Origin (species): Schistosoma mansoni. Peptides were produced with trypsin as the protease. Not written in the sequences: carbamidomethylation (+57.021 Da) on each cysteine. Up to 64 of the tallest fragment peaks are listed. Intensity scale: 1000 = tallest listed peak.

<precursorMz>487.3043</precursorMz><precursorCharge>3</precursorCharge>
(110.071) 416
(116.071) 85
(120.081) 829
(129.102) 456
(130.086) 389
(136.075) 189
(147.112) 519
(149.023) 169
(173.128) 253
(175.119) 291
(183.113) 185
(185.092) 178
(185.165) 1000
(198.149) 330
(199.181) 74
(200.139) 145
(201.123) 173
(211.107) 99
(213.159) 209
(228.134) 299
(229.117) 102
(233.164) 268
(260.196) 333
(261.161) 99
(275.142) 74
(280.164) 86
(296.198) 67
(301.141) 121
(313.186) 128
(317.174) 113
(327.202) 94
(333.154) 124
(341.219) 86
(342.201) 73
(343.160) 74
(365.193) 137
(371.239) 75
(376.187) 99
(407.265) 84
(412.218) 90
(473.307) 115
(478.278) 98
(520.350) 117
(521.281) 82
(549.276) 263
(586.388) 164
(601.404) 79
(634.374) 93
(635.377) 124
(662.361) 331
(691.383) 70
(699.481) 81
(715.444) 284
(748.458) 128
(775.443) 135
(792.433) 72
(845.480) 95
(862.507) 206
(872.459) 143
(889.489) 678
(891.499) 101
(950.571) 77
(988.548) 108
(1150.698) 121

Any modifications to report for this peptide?
Modifications to report: none.

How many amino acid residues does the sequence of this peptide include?
13 amino acid residues.

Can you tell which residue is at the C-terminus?
Residue: lysine (K).

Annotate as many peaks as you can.
147.112,y1+
260.196,y2+
473.307,y4+
586.388,y5+
699.481,y6+
950.571,y8+
1150.698,y10+
213.159,b2+
129.102,y1-H2O+
130.086,y1-NH3+
185.165,a2+
327.202,INV internal
341.219,LIN internal
365.193,LNH internal
412.218,PSLN internal
478.278,LNHL internal
549.276,PSLNH internal
662.361,PSLNHL internal
110.071,imm. H

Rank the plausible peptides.
VLPSLNHLINVLK (0.99)

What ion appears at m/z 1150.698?
Ion y10+ is the peak at m/z 1150.698: the last 10 residues (SLNHLINVLK), charge 1+.

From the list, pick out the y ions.
y1, y2, y4, y5, y6, y8 and y10.

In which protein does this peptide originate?
Fumarate hydratase (Smp_158240, A0A3Q0KQY7), residues 167 to 179 (not unique: other genes encoding it, 1).